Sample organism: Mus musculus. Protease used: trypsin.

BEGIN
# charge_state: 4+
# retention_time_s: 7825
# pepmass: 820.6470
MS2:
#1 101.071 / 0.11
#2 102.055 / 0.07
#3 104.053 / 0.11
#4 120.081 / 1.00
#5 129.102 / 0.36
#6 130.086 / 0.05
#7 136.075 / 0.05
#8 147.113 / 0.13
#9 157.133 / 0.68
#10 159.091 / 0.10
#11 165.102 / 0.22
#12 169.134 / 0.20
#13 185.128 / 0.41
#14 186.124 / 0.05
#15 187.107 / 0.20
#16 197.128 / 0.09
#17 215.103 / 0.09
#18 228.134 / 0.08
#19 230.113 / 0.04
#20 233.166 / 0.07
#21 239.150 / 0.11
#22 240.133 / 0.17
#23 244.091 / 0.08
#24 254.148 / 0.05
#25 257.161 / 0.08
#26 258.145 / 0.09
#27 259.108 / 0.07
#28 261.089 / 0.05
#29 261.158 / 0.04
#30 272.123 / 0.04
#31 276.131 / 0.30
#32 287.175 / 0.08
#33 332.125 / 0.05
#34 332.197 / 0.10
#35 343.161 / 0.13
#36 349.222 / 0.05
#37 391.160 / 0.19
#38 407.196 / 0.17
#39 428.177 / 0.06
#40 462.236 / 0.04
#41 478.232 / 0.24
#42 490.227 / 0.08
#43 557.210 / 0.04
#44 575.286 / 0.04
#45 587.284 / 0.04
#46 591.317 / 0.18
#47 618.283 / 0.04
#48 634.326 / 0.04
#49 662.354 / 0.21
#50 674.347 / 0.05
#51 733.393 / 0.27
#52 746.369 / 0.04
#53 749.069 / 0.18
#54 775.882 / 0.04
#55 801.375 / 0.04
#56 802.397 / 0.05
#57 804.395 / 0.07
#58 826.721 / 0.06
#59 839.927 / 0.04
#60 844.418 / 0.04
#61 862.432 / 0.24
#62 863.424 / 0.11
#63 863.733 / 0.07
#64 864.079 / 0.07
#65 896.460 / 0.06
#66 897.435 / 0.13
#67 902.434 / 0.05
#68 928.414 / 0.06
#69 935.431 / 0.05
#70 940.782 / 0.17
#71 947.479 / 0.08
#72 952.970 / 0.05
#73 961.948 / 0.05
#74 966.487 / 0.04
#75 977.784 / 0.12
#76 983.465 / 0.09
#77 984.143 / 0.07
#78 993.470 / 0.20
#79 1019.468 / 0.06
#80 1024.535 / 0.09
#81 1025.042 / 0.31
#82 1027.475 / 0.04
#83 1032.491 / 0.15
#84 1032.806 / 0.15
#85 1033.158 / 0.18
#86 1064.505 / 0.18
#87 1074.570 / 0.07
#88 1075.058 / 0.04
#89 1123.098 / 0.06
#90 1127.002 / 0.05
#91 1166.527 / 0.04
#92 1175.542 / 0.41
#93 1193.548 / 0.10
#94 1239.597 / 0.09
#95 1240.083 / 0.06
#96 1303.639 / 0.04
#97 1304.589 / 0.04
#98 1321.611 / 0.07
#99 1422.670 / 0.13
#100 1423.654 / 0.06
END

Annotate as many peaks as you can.
| m/z | ion |
|---|---|
| 101.071 | imm Q |
| 102.055 | imm E |
| 104.053 | imm M |
| 120.081 | imm F |
| 129.102 | y1-H2O |
| 130.086 | y1-NH3 |
| 147.113 | y1 |
| 157.133 | a2 |
| 159.091 | imm W |
| 185.128 | b2 |
| 186.124 | int(GK) |
| 187.107 | int(DV-CO) |
| 215.103 | int(DV) |
| 228.134 | int(VQ) |
| 230.113 | int(TQ) |
| 233.166 | int(LF-CO) |
| 244.091 | int(QD) |
| 257.161 | int(QK) |
| 258.145 | y2-H2O |
| 261.089 | int(ME) |
| 261.158 | int(LF) |
| 272.123 | int(EAA) |
| 332.125 | int(EAM) |
| 332.197 | b3 |
| 343.161 | int(QDV) |
| 391.160 | int(FQD) |
| 407.196 | y3 |
| 428.177 | int(PSQD) |
| 478.232 | y4 |
| 490.227 | int(FQDV) |
| 575.286 | b5 |
| 591.317 | y5 |
| 662.354 | y6 |
| 674.347 | b6 |
| 733.393 | y7 |
| 775.882 | y14++ |
| 802.397 | b7 |
| 804.395 | y15++ |
| 826.721 | y22+++ |
| 844.418 | y8-H2O |
| 862.432 | y8 |
| 897.435 | y16++ |
| 902.434 | y24+++ |
| 940.782 | y25+++ |
| 961.948 | y17++ |
| 983.465 | y26+++ |
| 993.470 | y9 |
| 1019.468 | y18++ |
| 1032.491 | y27+++ |
| 1064.505 | y10 |
| 1127.002 | y20++ |
| 1166.527 | y21-H2O++ |
| 1175.542 | y21++ |
| 1193.548 | y11 |
| 1239.597 | y22++ |
| 1303.639 | y23++ |
| 1304.589 | y12-NH3 |
| 1321.611 | y12 |
| 1422.670 | y13 |

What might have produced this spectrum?
ALFQDVQKPSQDEWGKTQEAMEAALAMEK
ID confidence: almost certain, 99%

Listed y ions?
y1, y3, y4, y5, y6, y7, y8, y9, y10, y11, y12, y13, y14, y15, y16, y17, y18, y20, y21, y22, y23, y24, y25, y26 and y27.

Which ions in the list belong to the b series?
b2, b3, b5, b6 and b7.

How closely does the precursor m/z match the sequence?
Theoretical m/z = 820.6470, thus error = 0.0 ppm.

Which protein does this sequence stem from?
Ferritin light chain 1 (Ftl1, P29391), residues 77 to 105; it is shared, with other genes numbering 5.